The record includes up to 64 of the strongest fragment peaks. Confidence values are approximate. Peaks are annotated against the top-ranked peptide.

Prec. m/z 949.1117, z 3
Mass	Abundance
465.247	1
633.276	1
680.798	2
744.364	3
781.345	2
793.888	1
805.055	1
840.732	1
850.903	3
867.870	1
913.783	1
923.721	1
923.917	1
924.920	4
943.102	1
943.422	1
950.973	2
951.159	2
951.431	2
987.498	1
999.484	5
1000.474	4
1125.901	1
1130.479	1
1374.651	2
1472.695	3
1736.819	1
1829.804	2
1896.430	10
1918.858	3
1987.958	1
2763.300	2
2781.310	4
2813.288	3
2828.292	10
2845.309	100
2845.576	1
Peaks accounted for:
  999.484 y_8
  1374.651 y_11
  744.364 y_12(2+)
  923.917 b_15(2+)
  1829.804 b_15-NH3
  943.102 p-H2O(3+)
  943.422 p-NH3(3+)
  2845.309 p
Plausible peptides:
1. FNKDQQSAFYEILN[Deamidated]M[Oxidation]PNLNEEQR 40%
2. other 60%
Observed mass: 2844.313 Da

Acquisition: Sample from Homo sapiens. The study asks how hypoxia promotes glycolysis beyond HIF-1-driven transcription of glycolytic enzymes. Rate-limiting glycolytic enzymes were immunoprecipitated from Caco-2 intestinal epithelial cells kept in normoxia or hypoxia (1% O2), and their interactomes were analysed by mass spectrometry. Sample details: strain: Caco-2; material: cells. Digestion of the proteins employed trypsin. Instrument | Q Exactive. Charge deconvolution was applied to those fragments whose charge was readable.